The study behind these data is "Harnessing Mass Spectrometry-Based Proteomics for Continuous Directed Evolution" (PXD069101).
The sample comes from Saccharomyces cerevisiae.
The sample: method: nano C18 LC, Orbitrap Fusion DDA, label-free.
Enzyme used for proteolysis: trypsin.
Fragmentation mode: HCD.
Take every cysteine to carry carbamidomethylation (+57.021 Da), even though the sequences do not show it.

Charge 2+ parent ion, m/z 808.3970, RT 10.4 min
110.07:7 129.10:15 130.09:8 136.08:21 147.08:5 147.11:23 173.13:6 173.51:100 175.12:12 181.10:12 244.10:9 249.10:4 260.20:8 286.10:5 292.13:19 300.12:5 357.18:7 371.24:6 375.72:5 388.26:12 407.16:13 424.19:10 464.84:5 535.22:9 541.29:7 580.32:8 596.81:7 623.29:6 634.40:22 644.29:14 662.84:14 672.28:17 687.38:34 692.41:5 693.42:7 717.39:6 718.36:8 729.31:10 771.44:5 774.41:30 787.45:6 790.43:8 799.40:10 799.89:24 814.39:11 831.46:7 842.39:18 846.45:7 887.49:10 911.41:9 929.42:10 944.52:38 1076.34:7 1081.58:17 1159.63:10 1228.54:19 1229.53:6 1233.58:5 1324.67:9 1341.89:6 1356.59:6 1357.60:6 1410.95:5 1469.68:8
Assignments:
mz,ion
147.11,y1 +K
260.20,y2 +I
388.26,y3 +Q
687.38,y6 +PSD
774.41,y7 +S
887.49,y8 +I
944.52,y9 +G
1081.58,y10 +H
541.29,y10^2
1324.67,y12 +DQ
662.84,y12^2
292.13,b2 +YQ
407.16,b3 +D
535.22,b4 +Q
672.28,b5 +H
729.31,b6 +G
842.39,b7 +I
929.42,b8 +S
1228.54,b11 +PSD
1356.59,b12 +Q
1469.68,b13 +I
129.10,y1-H2O
130.09,y1-NH3
371.24,y3-NH3
596.81,y11-NH3^2
718.36,y13-NH3^2
911.41,b8-H2O
644.29,a5
814.39,a7
799.40,parent-H2O^2
799.89,parent-NH3^2
244.10,int(QD)
300.12,int(PSD)
357.18,int(DQI)
110.07,imm H
136.08,imm Y
1357.60,b12 isotope
Best hit: YQDQHGISPSDQIK [secure, 99%]
Mods: none | Molecular formula: C69H106N20O25 | Share of listed intensity explained: 63% | Cleavages seen: 10 of 13 | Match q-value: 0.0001 | Observed mass: 1614.779 Da